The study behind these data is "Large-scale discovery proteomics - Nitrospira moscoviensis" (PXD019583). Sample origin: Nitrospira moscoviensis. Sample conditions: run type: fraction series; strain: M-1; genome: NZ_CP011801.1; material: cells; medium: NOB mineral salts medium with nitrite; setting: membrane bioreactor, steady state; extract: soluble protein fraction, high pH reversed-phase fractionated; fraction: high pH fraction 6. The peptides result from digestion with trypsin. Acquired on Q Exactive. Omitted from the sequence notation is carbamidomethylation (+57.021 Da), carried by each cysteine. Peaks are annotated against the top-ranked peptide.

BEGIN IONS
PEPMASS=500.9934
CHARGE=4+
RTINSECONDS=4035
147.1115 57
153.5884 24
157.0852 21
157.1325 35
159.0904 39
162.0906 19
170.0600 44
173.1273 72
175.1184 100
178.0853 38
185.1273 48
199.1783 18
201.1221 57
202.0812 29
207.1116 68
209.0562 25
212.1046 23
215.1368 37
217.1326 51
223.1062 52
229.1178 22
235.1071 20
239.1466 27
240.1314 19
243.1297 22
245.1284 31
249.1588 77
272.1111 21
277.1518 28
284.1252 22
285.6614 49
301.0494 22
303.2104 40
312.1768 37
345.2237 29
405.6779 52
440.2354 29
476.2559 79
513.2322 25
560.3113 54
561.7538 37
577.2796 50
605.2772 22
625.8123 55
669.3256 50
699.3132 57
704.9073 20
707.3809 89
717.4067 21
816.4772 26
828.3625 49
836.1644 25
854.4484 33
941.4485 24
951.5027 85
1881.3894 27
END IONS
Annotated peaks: 175.1184 is y1 +R, 312.1768 is y2 +H, 440.2354 is y3 +Q, 699.3132 is y6 +GSD, 828.3625 is y7 +E, 941.4485 is y8 +L, 212.1046 is y3-17^2, 405.6779 is y7-18^2, 159.0904 is imm. W
Matches:
  KWWPADLYLEGSDQHR - 0.90
Mods: none | Precursor error: -4.8 ppm | Intensity explained: 18% | Bonds covered: 6 of 15 | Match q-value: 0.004 | Precursor neutral mass: 1999.944 Da